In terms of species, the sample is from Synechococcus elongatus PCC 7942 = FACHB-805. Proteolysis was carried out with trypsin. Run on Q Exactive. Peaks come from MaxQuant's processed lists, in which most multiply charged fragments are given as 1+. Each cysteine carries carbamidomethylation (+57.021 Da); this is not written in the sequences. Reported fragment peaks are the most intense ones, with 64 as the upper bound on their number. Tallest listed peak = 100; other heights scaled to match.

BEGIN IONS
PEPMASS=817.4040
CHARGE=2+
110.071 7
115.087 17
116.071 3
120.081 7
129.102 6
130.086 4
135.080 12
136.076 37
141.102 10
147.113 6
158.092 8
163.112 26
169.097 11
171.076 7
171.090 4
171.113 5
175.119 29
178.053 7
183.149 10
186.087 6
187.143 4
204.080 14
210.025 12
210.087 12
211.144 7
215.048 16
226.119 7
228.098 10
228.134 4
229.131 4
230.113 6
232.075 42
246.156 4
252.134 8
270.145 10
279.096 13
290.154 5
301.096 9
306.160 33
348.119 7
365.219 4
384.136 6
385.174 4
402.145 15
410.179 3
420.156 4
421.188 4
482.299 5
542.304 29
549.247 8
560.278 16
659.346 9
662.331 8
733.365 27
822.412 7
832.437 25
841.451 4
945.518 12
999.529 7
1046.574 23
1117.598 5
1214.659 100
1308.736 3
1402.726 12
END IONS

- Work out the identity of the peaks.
  1214.659 y11
232.075 b2
306.160 y2
175.119 y1
733.365 y6
832.437 y7
1046.574 y9
402.145 b4-H2O
204.080 a2
945.518 y8
1402.726 y13
169.097 internal PA
141.102 internal PA-CO
270.145 internal TPA
301.096 b3-H2O
158.092 y1-NH3
662.331 y5
549.247 y4
252.134 internal TPA-H2O
482.299 internal PATLV
171.113 internal VA
1117.598 y10
421.188 y3
420.156 b4

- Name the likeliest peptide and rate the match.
  ACSTPATLVALQDMR
Match confidence: 99%

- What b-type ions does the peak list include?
  b2 and b4.

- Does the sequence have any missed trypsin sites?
  No.

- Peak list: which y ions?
  y1, y2, y3, y4, y5, y6, y7, y8, y9, y10, y11 and y13.

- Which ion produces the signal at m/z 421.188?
  m/z 421.188, ion y3, the last 3 residues (DMR), charge 1+.